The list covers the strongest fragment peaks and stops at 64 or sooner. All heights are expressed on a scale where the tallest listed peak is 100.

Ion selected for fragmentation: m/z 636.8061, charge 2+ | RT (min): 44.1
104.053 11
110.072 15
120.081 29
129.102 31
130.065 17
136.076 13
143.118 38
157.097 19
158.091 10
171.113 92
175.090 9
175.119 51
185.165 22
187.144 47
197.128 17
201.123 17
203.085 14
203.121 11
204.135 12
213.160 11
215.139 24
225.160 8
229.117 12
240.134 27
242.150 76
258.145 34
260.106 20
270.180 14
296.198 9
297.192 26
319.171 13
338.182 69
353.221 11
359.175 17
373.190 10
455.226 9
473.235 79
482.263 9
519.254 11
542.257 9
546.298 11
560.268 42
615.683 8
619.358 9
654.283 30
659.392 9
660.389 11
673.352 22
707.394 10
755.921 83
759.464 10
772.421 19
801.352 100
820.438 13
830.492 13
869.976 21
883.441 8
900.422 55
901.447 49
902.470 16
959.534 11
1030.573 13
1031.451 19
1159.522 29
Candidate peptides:
#1 IGAMVFSNDYR (99%)
Modifications: none
Elemental formula: C56H85N15O17S
Monoisotopic mass: 1271.5969 Da
Precursor mass error: +0.6 ppm
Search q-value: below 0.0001
From protein: Luciferase-like domain-containing protein (FRAAL2800, Q0RM08)
Protein positions: 76-86
Protein's organism: Frankia alni
Neutral mass: 1271.598 Da
Residues the ladder does not order: S7-D9
Peak annotations: 104.05: M immonium, 120.08: F immonium, 136.08: Y immonium, 143.12: a2+, 158.09: y1-NH3+, 171.11: b2+, 175.12: y1+, 242.15: b3+, 260.11: internal-GAM, 338.18: y2+, 359.18: internal-GAMV, 373.19: b4+, 654.28: y5+, 801.35: y6+, 900.42: y7+, 1159.52: y10+
Another precursor seems to contribute: GVTIEVLSPGDGK [z=2] - 157.10: b2+, 204.14: y2+, 258.15: b3+, 473.24: y5+, 560.27: y6+, 673.35: y7+, 772.42: y8+

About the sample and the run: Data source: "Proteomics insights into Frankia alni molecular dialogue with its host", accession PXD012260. The biological material was derived from Frankia alni ACN14a. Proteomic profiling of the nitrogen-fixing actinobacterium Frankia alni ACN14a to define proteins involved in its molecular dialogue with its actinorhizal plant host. Conditions of this sample: strain: ACN14a. Digestion was done with trypsin. Acquisition instrument: Q Exactive.